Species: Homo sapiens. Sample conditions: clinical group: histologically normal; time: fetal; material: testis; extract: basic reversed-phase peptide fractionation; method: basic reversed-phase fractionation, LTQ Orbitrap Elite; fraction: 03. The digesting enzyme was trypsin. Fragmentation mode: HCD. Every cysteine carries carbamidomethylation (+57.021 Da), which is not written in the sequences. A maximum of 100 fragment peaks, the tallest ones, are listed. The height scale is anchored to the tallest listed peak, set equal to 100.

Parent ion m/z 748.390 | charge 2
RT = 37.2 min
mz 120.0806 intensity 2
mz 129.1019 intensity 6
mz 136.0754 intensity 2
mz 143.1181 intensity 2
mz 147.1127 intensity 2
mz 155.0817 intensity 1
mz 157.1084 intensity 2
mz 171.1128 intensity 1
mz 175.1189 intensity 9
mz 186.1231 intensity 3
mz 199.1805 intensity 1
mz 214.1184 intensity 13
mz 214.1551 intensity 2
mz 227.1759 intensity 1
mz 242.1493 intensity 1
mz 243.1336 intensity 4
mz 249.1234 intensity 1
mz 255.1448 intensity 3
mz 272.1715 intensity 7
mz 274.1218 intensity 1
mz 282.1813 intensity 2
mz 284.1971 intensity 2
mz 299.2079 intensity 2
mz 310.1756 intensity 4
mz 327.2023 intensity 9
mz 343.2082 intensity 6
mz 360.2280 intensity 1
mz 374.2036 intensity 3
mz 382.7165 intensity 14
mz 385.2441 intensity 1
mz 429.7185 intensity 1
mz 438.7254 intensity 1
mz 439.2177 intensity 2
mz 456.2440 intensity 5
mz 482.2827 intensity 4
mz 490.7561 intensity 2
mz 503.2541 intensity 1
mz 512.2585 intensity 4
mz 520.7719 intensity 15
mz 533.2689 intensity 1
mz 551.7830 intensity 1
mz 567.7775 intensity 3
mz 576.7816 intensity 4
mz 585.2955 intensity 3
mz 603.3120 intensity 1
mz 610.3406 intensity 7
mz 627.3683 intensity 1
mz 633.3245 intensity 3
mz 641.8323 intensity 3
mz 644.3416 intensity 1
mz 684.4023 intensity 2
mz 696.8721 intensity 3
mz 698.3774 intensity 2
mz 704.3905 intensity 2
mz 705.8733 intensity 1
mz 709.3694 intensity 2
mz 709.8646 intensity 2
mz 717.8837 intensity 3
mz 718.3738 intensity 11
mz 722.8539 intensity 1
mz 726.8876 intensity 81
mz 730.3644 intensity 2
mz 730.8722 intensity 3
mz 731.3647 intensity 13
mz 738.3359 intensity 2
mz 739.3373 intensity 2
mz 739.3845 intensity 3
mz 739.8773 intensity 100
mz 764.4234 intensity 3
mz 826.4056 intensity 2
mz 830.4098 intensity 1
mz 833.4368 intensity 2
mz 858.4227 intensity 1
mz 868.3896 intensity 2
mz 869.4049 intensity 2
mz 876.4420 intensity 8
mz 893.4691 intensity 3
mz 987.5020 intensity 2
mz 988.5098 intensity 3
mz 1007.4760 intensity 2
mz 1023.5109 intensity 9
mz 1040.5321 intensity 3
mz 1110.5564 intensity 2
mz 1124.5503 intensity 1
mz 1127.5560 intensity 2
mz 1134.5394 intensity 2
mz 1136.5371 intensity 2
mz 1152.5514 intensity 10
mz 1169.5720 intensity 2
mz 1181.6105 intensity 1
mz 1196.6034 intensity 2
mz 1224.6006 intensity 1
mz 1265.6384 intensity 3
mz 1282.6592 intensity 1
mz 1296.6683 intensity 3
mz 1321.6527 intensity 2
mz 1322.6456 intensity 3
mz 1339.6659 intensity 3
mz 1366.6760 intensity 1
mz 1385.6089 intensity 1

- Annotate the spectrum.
  y1 +R 175.1189 | y2 +P 272.1715 | y3 +A 343.2082 | y5 +QR 627.3683 | y6 +H 764.4234 | y6^2 382.7165 | y7 +E 893.4691 | y8 +F 1040.5321 | y8^2 520.7719 | y9 +E 1169.5720 | y9^2 585.2955 | y10 +L 1282.6592 | y10^2 641.8323 | y11^2 +L 698.3774 | b2 +(carb)-GL 214.1184 | b3 +L 327.2023 | b4 +E 456.2440 | b5 +F 603.3120 | b7 +EH 869.4049 | b10 +QRA 1224.6006 | b11 +P 1321.6527 | y1-H2O 157.1084 | y2-NH3 255.1448 | y4-NH3 482.2827 | y5-NH3 610.3406 | y6-NH3^2 374.2036 | y7-NH3 876.4420 | y7-NH3^2 438.7254 | y8-NH3 1023.5109 | y8-NH3^2 512.2585 | y9-NH3 1152.5514 | y9-NH3^2 576.7816 | y10-NH3 1265.6384 | y10-NH3^2 633.3245 | b9-NH3 1136.5371 | a2 186.1231 | a3 299.2079 | p-H2O^2 739.3845 | p-NH3^2 739.8773 | internal LL-CO 199.1805 | internal LL 227.1759 | internal LE 243.1336 | immonium F 120.0806 | b11 isotope 1322.6456

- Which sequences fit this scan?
  (carb)-GLLEFEHQRAPR
Confidence: almost certain
Lower-ranked matches: -

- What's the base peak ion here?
  The signal at m/z 739.8773 is annotated p-NH3^2: the whole peptide after loss of ammonia.